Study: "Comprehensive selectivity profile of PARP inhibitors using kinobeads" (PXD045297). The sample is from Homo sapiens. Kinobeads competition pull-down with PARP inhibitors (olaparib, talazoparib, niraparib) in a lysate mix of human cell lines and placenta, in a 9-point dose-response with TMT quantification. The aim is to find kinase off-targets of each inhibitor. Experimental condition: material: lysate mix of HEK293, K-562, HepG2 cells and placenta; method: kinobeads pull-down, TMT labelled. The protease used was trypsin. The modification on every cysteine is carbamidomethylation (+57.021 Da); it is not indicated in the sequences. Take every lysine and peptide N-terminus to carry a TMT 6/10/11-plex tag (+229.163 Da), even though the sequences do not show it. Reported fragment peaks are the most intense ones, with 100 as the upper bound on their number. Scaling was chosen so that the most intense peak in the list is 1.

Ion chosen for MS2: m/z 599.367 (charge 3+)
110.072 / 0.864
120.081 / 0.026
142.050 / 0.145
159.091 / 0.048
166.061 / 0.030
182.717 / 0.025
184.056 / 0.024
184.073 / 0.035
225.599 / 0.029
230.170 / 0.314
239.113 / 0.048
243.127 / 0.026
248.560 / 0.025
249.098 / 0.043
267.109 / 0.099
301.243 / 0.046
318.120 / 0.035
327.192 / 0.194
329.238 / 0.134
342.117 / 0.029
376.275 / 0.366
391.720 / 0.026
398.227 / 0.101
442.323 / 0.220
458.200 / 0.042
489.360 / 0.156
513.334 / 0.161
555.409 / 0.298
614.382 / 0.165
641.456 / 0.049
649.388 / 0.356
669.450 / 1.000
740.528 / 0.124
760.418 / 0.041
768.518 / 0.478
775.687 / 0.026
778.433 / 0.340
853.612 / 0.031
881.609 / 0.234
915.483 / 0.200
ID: VLLNVIHECLK
Chance of being right: 99%
PTMs: only the fixed ones | Formula: C76[13C]8H144N18[15N]2O20S | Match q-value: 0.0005 | From protein: Mitogen-activated protein kinase kinase kinase 4 (MAP3K4, Q9Y6R4) | Protein's organism: Homo sapiens | Neutral mass: 1795.079 Da | Stretches of unproven order: none
Peaks accounted for: 376.275 = y1 | 489.360 = y2 | 649.388 = y3 | 778.433 = y4 | 329.238 = b1 | 442.323 = b2 | 555.409 = b3 | 669.450 = b4 | 768.518 = b5 | 881.609 = b6 | 760.418 = y4-H2O | 301.243 = a1 | 641.456 = a4 | 740.528 = a5 | 853.612 = a6 | 239.113 = internal HE-CO | 249.098 = internal HE-H2O | 267.109 = internal HE | 110.072 = imm H | 230.170 = tag ion